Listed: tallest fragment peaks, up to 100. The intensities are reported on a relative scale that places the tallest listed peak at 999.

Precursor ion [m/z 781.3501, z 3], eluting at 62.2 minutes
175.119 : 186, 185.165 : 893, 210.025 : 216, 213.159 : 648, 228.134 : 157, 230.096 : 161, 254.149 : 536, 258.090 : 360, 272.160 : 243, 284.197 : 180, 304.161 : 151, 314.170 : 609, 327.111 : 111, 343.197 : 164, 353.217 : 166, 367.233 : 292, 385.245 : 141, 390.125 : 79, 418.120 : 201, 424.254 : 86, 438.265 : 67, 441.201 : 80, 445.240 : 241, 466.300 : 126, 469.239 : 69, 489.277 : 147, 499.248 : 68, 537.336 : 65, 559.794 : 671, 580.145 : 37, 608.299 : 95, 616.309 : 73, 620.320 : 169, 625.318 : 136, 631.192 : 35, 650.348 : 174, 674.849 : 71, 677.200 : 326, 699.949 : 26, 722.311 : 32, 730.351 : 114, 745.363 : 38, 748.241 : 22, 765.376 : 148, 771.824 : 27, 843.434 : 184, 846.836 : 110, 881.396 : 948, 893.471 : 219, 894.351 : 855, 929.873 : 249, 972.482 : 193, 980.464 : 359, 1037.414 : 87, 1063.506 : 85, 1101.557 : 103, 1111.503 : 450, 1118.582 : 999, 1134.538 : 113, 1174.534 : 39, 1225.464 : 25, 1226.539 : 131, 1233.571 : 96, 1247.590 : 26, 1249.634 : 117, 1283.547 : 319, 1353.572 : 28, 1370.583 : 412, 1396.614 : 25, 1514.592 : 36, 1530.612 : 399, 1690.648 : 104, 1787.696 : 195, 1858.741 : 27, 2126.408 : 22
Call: IVATVAPC(cam)C(cam)SGDMVTC(cam)MK(cam)ER, probability 0.90
Chemical formula: C93H160N28O32S5
Precursor mass error: -3.1 ppm
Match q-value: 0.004
What each peak is:
y1: 175.12
y2: 304.16
y3: 489.28
y4: 620.32
y6: 881.40
y6²⁺: 441.20
y7: 980.46
y8: 1111.50
y9: 1226.54
y10: 1283.55
y11: 1370.58
y12: 1530.61
y13: 1690.65
y14: 1787.70
y14²⁺: 894.35
y15: 1858.74
y15²⁺: 929.87
b2: 213.16
b3: 284.20
b4: 385.25
b4-H2O: 367.23
b5-H2O: 466.30
b6-H2O: 537.34
a2: 185.17
int PC(cam)-CO: 230.10
int VAT-H2O: 254.15
int PC(cam): 258.09
int VAT: 272.16
int ATVA: 343.20
int PC(cam)C(cam): 418.12
int PC(cam)C(cam)SGD: 677.20

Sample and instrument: Sample from Salmo salar. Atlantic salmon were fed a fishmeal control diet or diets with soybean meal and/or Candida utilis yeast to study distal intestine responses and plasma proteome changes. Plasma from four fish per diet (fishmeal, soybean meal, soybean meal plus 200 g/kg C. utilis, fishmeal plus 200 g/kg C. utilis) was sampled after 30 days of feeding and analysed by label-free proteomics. Recorded for this sample: material: blood plasma. Digestion: trypsin. Measured on Q Exactive.